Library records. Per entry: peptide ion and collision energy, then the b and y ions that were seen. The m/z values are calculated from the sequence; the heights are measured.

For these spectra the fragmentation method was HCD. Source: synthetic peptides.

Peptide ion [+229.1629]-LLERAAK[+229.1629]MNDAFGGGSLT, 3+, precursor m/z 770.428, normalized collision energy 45
MZ=120.066 RelativeIntensity=29 ann=y1
MZ=233.150 RelativeIntensity=15 ann=y2
MZ=343.254 RelativeIntensity=63 ann=b1
MZ=371.245 RelativeIntensity=13 ann=b4^2
MZ=406.763 RelativeIntensity=2 ann=b5^2
MZ=456.338 RelativeIntensity=41 ann=b2
MZ=585.381 RelativeIntensity=33 ann=b3
MZ=620.911 RelativeIntensity=11 ann=b7^2
MZ=741.482 RelativeIntensity=7 ann=b4
MZ=743.452 RelativeIntensity=16 ann=b9^2
MZ=800.966 RelativeIntensity=100 ann=b10^2
MZ=812.519 RelativeIntensity=3 ann=b5
MZ=836.484 RelativeIntensity=13 ann=b11^2
MZ=883.556 RelativeIntensity=16 ann=b6
MZ=910.019 RelativeIntensity=4 ann=b12^2
MZ=938.529 RelativeIntensity=11 ann=b13^2
MZ=967.040 RelativeIntensity=5 ann=b14^2
MZ=995.551 RelativeIntensity=4 ann=b15^2

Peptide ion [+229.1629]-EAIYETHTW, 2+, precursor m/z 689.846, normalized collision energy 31
MZ=205.097 RelativeIntensity=11 ann=y1
MZ=306.145 RelativeIntensity=26 ann=y2
MZ=359.213 RelativeIntensity=14 ann=b1
MZ=430.250 RelativeIntensity=23 ann=b2
MZ=443.204 RelativeIntensity=12 ann=y3
MZ=537.277 RelativeIntensity=43 ann=b7^2
MZ=543.334 RelativeIntensity=55 ann=b3
MZ=544.251 RelativeIntensity=6 ann=y4
MZ=587.801 RelativeIntensity=69 ann=b8^2
MZ=673.294 RelativeIntensity=1 ann=y5
MZ=706.397 RelativeIntensity=38 ann=b4
MZ=835.440 RelativeIntensity=80 ann=b5
MZ=936.488 RelativeIntensity=100 ann=b6
MZ=1020.479 RelativeIntensity=2 ann=y8
MZ=1073.547 RelativeIntensity=5 ann=b7

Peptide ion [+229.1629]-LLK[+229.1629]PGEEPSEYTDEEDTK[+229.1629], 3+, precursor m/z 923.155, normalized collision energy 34
MZ=343.254 RelativeIntensity=23 ann=b1
MZ=376.276 RelativeIntensity=20 ann=y1
MZ=407.302 RelativeIntensity=44 ann=b3^2
MZ=455.828 RelativeIntensity=1 ann=b4^2
MZ=456.338 RelativeIntensity=18 ann=b2
MZ=477.323 RelativeIntensity=100 ann=y2
MZ=484.339 RelativeIntensity=5 ann=b5^2
MZ=533.759 RelativeIntensity=1 ann=y7^2
MZ=548.860 RelativeIntensity=33 ann=b6^2
MZ=592.350 RelativeIntensity=26 ann=y3
MZ=613.381 RelativeIntensity=80 ann=b7^2
MZ=615.290 RelativeIntensity=1 ann=y8^2
MZ=661.908 RelativeIntensity=13 ann=b8^2
MZ=705.424 RelativeIntensity=15 ann=b9^2
MZ=721.393 RelativeIntensity=20 ann=y4
MZ=769.945 RelativeIntensity=52 ann=b10^2
MZ=771.854 RelativeIntensity=8 ann=y11^2
MZ=813.596 RelativeIntensity=33 ann=b3
MZ=850.436 RelativeIntensity=30 ann=y5
MZ=851.477 RelativeIntensity=30 ann=b11^2
MZ=902.001 RelativeIntensity=12 ann=b12^2
MZ=959.514 RelativeIntensity=28 ann=b13^2
MZ=965.462 RelativeIntensity=22 ann=y6
MZ=967.670 RelativeIntensity=1 ann=b5
MZ=977.934 RelativeIntensity=4 ann=y15^2
MZ=1024.035 RelativeIntensity=8 ann=b14^2
MZ=1066.510 RelativeIntensity=20 ann=y7
MZ=1088.557 RelativeIntensity=8 ann=b15^2
MZ=1096.713 RelativeIntensity=6 ann=b6
MZ=1146.070 RelativeIntensity=20 ann=b16^2
MZ=1156.563 RelativeIntensity=4 ann=y16^2
MZ=1196.594 RelativeIntensity=2 ann=b17^2
MZ=1213.105 RelativeIntensity=4 ann=y17^2
MZ=1225.756 RelativeIntensity=14 ann=b7
MZ=1229.573 RelativeIntensity=14 ann=y8
MZ=1358.616 RelativeIntensity=3 ann=y9
MZ=1445.648 RelativeIntensity=3 ann=y10
MZ=1538.883 RelativeIntensity=2 ann=b10
MZ=1542.701 RelativeIntensity=13 ann=y11
MZ=1671.744 RelativeIntensity=1 ann=y12
MZ=1954.860 RelativeIntensity=2 ann=y15

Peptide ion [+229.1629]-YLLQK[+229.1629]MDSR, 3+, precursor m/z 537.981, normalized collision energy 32
MZ=175.119 RelativeIntensity=4 ann=y1
MZ=262.151 RelativeIntensity=64 ann=y2
MZ=393.234 RelativeIntensity=3 ann=b1
MZ=506.318 RelativeIntensity=4 ann=b2
MZ=552.863 RelativeIntensity=5 ann=b5^2
MZ=553.813 RelativeIntensity=1 ann=y7^2
MZ=610.355 RelativeIntensity=2 ann=y8^2
MZ=618.383 RelativeIntensity=3 ann=b6^2
MZ=619.402 RelativeIntensity=3 ann=b3
MZ=675.896 RelativeIntensity=100 ann=b7^2
MZ=719.412 RelativeIntensity=5 ann=b8^2
MZ=747.460 RelativeIntensity=1 ann=b4

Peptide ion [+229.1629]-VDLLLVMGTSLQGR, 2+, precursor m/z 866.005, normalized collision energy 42
MZ=175.119 RelativeIntensity=30 ann=y1
MZ=232.140 RelativeIntensity=9 ann=y2
MZ=329.239 RelativeIntensity=26 ann=b1
MZ=360.199 RelativeIntensity=9 ann=y3
MZ=444.266 RelativeIntensity=100 ann=b2
MZ=557.350 RelativeIntensity=47 ann=b3
MZ=560.315 RelativeIntensity=5 ann=y5
MZ=670.434 RelativeIntensity=53 ann=b4
MZ=718.384 RelativeIntensity=12 ann=y7
MZ=783.518 RelativeIntensity=41 ann=b5
MZ=849.425 RelativeIntensity=18 ann=y8
MZ=882.586 RelativeIntensity=30 ann=b6
MZ=948.493 RelativeIntensity=14 ann=y9
MZ=1013.627 RelativeIntensity=6 ann=b7
MZ=1061.577 RelativeIntensity=10 ann=y10
MZ=1174.661 RelativeIntensity=9 ann=y11
MZ=1287.745 RelativeIntensity=15 ann=y12
MZ=1402.772 RelativeIntensity=10 ann=y13